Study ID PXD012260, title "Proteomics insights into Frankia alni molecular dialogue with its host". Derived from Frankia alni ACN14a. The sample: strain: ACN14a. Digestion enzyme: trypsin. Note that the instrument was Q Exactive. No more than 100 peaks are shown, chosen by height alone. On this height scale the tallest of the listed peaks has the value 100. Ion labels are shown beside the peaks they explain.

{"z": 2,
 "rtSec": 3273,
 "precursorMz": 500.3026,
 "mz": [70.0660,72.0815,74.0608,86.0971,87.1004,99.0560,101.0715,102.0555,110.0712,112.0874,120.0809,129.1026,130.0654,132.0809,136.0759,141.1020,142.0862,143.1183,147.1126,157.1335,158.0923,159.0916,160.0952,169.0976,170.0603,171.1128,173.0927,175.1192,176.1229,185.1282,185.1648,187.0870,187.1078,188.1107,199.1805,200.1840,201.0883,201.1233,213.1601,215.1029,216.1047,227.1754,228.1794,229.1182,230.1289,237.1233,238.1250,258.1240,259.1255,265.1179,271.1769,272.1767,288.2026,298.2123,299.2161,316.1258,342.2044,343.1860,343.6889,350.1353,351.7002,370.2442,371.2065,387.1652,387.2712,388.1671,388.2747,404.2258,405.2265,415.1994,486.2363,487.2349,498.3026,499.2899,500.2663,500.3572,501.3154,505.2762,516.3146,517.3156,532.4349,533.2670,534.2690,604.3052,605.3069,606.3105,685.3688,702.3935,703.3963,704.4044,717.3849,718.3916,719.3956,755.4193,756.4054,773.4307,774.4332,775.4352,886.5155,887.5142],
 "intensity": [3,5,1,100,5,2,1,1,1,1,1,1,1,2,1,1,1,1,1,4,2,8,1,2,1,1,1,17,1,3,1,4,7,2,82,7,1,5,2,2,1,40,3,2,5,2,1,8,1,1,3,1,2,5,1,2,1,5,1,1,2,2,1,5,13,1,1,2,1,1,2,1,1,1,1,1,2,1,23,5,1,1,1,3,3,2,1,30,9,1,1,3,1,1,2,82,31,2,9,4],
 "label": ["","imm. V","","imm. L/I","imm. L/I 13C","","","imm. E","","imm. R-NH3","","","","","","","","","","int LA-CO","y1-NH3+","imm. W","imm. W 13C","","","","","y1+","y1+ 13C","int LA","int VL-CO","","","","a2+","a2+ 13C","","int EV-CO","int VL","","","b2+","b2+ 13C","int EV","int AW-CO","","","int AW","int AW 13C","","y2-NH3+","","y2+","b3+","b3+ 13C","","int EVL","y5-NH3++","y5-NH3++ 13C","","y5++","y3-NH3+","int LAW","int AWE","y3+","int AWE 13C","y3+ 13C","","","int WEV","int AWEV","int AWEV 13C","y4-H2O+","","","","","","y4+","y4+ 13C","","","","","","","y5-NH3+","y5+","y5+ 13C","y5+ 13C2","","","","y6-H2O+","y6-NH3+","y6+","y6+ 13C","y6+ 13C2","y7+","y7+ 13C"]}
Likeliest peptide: LLAWEVLR (near certain)
Formula: C48H78N12O11
Precursor error: -0.7 ppm
Matched intensity: 89%
Backbone bonds with an ion: 7 of 7
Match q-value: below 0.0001
From protein: SAM-dependent MTase RsmB/NOP-type domain-containing protein (FRAAL5224, Q0RF90)
Taxon: Frankia alni
Order not shown by the fragments: none
Likely co-fragmented peptide: DVTYADLLAETQR (3+), giving b2+ 215.1029, y3+ 404.2258, y4+ 533.2670, y5+ 604.3052, y6+ 717.3849